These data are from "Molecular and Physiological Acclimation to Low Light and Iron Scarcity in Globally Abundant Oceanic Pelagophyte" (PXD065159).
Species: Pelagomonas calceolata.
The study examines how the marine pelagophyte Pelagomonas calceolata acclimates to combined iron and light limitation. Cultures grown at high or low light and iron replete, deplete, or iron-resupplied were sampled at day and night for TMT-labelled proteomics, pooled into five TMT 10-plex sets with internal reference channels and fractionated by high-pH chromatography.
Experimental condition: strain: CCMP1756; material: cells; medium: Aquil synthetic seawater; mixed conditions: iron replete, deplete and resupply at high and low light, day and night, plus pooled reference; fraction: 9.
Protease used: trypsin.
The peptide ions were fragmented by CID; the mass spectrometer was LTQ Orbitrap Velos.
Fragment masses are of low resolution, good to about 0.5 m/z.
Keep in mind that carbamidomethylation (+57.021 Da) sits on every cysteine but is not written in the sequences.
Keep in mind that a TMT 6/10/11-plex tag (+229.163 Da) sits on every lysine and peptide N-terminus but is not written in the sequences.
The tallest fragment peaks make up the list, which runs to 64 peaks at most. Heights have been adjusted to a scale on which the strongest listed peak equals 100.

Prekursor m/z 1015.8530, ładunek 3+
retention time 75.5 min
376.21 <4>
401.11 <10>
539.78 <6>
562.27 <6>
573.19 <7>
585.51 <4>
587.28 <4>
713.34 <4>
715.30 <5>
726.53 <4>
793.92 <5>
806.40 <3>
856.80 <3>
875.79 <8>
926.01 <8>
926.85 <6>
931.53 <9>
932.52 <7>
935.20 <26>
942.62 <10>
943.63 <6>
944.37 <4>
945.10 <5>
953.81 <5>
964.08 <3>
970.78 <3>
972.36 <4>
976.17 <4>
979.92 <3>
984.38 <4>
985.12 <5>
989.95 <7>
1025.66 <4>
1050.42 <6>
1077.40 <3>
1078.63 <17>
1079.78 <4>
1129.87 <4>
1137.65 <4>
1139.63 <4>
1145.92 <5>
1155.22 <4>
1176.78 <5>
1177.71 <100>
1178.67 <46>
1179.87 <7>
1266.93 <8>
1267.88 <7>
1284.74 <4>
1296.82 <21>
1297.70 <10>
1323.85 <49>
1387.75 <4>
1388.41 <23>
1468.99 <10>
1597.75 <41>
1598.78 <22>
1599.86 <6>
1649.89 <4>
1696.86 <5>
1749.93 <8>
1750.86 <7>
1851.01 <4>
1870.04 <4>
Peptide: IGPSEFAFVPMDGATPASVVEEALEPR
Estimated confidence: fairly high
Also possible: nothing close
Modifications: only the fixed ones
Monoisotopic mass: 3044.5368 Da
Error: +0.1 ppm
Matched intensity: 59%
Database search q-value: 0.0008
Species: Pelagomonas calceolata
Precursor neutral mass: 3044.537 Da
Order not fixed by the main ion series: I1-G2, P3-E5, F6-A7, P10-G13, A14-T15, P16-V19, V20-E22, E25-R27
What each peak is:
376.21 <4> <?>
401.11 <10> <y3>
539.78 <6> <?>
562.27 <6> <?>
573.19 <7> <?>
585.51 <4> <y5>
587.28 <4> <?>
713.34 <4> <b5>
715.30 <5> <?>
726.53 <4> <?>
793.92 <5> <?>
806.40 <3> <?>
856.80 <3> <?>
875.79 <8> <b15(2+)>
926.01 <8> <y18-H2O(2+)>
926.85 <6> <?>
931.53 <9> <b7>
932.52 <7> <b7 isotope>
935.20 <26> <y18(2+)>
942.62 <10> <y8>
943.63 <6> <y8 isotope>
944.37 <4> <?>
945.10 <5> <?>
953.81 <5> <?>
964.08 <3> <?>
970.78 <3> <?>
972.36 <4> <?>
976.17 <4> <?>
979.92 <3> <?>
984.38 <4> <?>
985.12 <5> <?>
989.95 <7> <?>
1025.66 <4> <?>
1050.42 <6> <?>
1077.40 <3> <?>
1078.63 <17> <b8>
1079.78 <4> <b8 isotope>
1129.87 <4> <?>
1137.65 <4> <?>
1139.63 <4> <?>
1145.92 <5> <?>
1155.22 <4> <?>
1176.78 <5> <?>
1177.71 <100> <b9>
1178.67 <46> <b9 isotope>
1179.87 <7> <?>
1266.93 <8> <b23(2+)>
1267.88 <7> <?>
1284.74 <4> <?>
1296.82 <21> <y12>
1297.70 <10> <y12 isotope>
1323.85 <49> <y25(2+)>
1387.75 <4> <?>
1388.41 <23> <?>
1468.99 <10> <y14>
1597.75 <41> <?>
1598.78 <22> <?>
1599.86 <6> <?>
1649.89 <4> <?>
1696.86 <5> <?>
1749.93 <8> <b15>
1750.86 <7> <b15 isotope>
1851.01 <4> <y18-H2O>
1870.04 <4> <?>